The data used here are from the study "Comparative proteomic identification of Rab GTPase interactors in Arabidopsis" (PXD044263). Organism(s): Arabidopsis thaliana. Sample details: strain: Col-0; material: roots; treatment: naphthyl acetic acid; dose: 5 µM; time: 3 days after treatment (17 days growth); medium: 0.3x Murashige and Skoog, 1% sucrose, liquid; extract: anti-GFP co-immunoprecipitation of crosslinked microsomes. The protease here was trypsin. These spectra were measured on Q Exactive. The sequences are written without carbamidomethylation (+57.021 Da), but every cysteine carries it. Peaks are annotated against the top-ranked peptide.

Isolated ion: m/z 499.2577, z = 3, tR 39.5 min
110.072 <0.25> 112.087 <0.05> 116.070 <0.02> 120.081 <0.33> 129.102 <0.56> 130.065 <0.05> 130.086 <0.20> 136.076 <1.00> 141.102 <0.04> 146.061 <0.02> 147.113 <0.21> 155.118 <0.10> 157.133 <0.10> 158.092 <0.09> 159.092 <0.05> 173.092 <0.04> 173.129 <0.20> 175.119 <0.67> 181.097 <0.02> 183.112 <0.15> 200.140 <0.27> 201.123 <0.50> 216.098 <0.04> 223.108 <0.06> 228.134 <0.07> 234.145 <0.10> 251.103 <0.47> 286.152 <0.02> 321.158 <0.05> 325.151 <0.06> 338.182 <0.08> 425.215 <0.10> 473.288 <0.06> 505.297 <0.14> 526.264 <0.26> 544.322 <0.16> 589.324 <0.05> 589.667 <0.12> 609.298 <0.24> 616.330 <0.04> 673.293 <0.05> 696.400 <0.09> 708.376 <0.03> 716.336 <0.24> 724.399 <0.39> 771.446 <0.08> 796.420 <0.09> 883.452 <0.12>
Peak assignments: {"imm R-NH3": 112.087, "imm Y": 136.076, "y1-NH3+": 158.092, "y1+": 175.119, "y2-NH3+": 321.158, "y2+": 338.182, "y3+": 425.215, "y4+": 526.264, "y5-CH4SO+": 609.298, "y5+": 673.293, "a6+": 696.400, "b6+": 724.399}
Interpretation: LLRDPEVM[Oxidation]TSYR, probability 99%
Chemical formula: C64H106N18O21S
Calculated mass: 1494.7501 Da
Error: +0.8 ppm
Share of listed intensity explained: 38%
Bond coverage: 6 of 11
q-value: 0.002
Precursor neutral mass: 1494.751 Da
Order not fixed by the main ion series: L1-E6